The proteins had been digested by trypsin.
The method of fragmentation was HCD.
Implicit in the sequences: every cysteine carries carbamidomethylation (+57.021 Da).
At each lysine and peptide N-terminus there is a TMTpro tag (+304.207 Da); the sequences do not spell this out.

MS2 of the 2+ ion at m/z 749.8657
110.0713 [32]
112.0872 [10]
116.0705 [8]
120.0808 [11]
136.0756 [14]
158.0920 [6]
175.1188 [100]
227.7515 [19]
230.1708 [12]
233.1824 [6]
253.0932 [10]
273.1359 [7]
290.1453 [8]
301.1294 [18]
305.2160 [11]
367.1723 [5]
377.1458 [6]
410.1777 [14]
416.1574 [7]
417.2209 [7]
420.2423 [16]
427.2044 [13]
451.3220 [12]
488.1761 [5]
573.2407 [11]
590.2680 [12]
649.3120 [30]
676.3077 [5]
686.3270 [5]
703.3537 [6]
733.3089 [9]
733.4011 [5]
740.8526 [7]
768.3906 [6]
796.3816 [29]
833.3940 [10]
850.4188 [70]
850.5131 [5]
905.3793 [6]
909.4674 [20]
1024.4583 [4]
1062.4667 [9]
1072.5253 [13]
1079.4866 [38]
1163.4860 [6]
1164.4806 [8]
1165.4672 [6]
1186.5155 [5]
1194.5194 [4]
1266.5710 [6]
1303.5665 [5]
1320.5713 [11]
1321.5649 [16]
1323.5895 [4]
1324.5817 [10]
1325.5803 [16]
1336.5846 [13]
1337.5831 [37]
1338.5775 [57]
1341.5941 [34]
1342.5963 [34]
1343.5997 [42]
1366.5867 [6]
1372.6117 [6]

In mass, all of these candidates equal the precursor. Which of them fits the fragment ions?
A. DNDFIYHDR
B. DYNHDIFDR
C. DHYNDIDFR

DNDFIYHDR, labeled A. Number of matched b and y ions: 12 for A, 4 for B and 3 for C.

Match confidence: 0.99
Fragment annotation: 175.1188 = y1 | 290.1453 = y2 | 427.2044 = y3 | 590.2680 = y4 | 703.3537 = y5 | 850.4188 = y6 | 1079.4866 = y8 | 420.2423 = b1 | 649.3120 = b3 | 796.3816 = b4 | 909.4674 = b5 | 1072.5253 = b6 | 158.0920 = y1-NH3 | 410.1777 = y3-NH3 | 573.2407 = y4-NH3 | 686.3270 = y5-NH3 | 833.3940 = y6-NH3 | 1062.4667 = y8-NH3 | 740.8526 = p-H2O++ | 253.0932 = internal HD | 273.1359 = internal YH-CO | 301.1294 = internal YH | 377.1458 = internal NDF | 416.1574 = internal YHD | 110.0713 = Imm-H | 112.0872 = Imm-R-NH3 | 120.0808 = Imm-F | 136.0756 = Imm-Y | 305.2160 = intact tag